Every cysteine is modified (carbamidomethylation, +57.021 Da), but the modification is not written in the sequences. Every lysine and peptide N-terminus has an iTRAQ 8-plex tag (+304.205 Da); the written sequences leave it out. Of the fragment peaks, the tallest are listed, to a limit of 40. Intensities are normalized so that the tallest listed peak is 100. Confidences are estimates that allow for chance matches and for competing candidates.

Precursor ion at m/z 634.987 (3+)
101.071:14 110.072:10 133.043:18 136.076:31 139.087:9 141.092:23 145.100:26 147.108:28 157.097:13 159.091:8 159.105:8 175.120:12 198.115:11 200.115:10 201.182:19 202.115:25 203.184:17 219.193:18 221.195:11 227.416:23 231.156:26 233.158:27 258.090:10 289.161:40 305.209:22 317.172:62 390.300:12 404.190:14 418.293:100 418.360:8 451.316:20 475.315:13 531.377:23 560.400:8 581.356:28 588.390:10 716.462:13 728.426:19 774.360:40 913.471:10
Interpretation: IYFCQIPCLN[+0.9840]GGR
Posterior probability: 0.99
Molecular formula: C77[13C]7H131N22[15N]O23S2
Monoisotopic mass: 1901.9435 Da
Explained intensity: 42%
Bonds covered: 7 of 12
Peak assignments: 175.120 (y1 +R), 289.161 (y3 +GG), 404.190 (y4 +N[+0.9840]), 774.360 (y7 +PCL), 418.293 (b1 +I), 581.356 (b2 +Y), 728.426 (b3 +F), 390.300 (a1), 101.071 (imm(Q)), 133.043 (imm(C(cam))), 136.076 (imm(Y)), 305.209 (tag ion)

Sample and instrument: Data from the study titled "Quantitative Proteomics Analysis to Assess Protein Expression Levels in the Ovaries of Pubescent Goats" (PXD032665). The specimen is from Capra hircus. The sample: strain: Anhui white goat; material: ovary; itraq mix: prepubertal and pubertal ovaries. The digesting enzyme was trypsin. MS used: Q Exactive HF.